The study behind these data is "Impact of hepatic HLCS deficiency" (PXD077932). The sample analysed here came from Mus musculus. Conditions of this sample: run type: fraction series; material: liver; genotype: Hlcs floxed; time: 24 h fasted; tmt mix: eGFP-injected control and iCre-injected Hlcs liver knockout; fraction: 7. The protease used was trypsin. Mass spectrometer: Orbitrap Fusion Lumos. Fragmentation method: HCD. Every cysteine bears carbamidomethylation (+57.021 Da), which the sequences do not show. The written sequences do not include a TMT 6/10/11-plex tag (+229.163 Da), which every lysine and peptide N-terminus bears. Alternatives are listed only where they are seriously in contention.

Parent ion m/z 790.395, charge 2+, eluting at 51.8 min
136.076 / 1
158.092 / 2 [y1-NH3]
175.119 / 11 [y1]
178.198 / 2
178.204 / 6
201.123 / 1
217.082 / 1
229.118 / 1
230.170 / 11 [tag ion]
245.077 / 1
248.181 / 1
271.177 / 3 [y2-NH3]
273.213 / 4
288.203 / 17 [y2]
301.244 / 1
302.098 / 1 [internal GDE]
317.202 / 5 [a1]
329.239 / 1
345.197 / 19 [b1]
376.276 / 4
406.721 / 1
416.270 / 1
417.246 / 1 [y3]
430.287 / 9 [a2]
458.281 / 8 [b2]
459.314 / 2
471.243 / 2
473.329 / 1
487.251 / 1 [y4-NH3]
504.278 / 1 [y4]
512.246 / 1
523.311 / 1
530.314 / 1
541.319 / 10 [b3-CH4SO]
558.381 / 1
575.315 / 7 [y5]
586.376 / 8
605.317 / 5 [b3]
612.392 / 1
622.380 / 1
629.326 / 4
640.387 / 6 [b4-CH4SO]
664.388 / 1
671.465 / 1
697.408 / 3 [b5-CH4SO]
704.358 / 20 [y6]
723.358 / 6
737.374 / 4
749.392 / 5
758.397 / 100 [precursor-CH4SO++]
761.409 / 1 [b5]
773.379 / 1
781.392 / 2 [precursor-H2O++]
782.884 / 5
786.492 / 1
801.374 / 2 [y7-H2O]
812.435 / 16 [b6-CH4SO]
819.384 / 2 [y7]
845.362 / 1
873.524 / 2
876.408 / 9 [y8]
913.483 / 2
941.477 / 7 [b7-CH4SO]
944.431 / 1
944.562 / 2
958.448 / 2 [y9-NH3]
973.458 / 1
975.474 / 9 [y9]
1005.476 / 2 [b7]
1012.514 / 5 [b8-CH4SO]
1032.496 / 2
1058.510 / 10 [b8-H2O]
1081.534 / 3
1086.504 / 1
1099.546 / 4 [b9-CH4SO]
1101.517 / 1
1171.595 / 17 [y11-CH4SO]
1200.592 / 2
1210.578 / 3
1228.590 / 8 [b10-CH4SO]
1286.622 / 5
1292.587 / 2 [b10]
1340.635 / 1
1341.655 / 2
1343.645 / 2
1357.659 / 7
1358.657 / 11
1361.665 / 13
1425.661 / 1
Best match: DLM(+15.99)VGDEASELR (secure, 99%)
Modified residues: oxidation on M3
Matched intensity: 71%
Bonds covered: 11 of 11
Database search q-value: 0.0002
Measured neutral mass: 1578.775 Da